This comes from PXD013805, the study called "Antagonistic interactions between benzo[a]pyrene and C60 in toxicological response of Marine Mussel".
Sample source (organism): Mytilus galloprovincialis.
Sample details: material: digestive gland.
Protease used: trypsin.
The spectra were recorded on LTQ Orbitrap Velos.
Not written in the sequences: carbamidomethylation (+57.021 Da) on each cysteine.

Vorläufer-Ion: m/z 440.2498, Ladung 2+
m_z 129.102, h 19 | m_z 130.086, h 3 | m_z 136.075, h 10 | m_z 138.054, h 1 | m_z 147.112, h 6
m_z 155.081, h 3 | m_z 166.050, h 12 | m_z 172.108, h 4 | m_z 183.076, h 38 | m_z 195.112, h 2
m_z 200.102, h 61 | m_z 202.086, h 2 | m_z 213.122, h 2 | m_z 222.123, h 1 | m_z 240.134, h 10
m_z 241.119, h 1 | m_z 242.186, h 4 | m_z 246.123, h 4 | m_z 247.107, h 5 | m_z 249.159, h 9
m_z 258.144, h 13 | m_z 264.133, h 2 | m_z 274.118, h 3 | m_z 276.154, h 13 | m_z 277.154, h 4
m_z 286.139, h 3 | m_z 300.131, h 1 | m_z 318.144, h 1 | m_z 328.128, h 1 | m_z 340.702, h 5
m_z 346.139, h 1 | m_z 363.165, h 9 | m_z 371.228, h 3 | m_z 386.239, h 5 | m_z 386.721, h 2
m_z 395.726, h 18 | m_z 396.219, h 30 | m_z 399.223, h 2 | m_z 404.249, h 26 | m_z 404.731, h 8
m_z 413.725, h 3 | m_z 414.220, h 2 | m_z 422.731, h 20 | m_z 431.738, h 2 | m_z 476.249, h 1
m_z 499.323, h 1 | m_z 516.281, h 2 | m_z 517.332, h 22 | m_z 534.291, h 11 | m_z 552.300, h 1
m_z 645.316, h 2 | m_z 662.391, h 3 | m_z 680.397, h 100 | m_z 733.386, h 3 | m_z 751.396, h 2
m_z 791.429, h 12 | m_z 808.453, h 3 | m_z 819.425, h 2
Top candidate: AQYIKEK [secure]
PTMs: none; Calculated monoisotopic mass: 878.4862 Da; Error: -1.3 ppm; Measured neutral mass: 878.485 Da
Identified fragments:
147.112 → y1
276.154 → y2
404.249 → y3
517.332 → y4
680.397 → y5
340.702 → y5^2
808.453 → y6
404.731 → y6^2
200.102 → b2
363.165 → b3
476.249 → b4
733.386 → b6
129.102 → y1-18
130.086 → y1-17
258.144 → y2-18
386.239 → y3-18
499.323 → y4-18
662.391 → y5-18
791.429 → y6-17
395.726 → y6-18^2
396.219 → y6-17^2
183.076 → b2-17
346.139 → b3-17
172.108 → a2
431.738 → precursor-17^2
242.186 → int. IK
249.159 → int. YI-28
277.154 → int. YI
371.228 → int. IKE
534.291 → int. YIKE
136.075 → immonium Y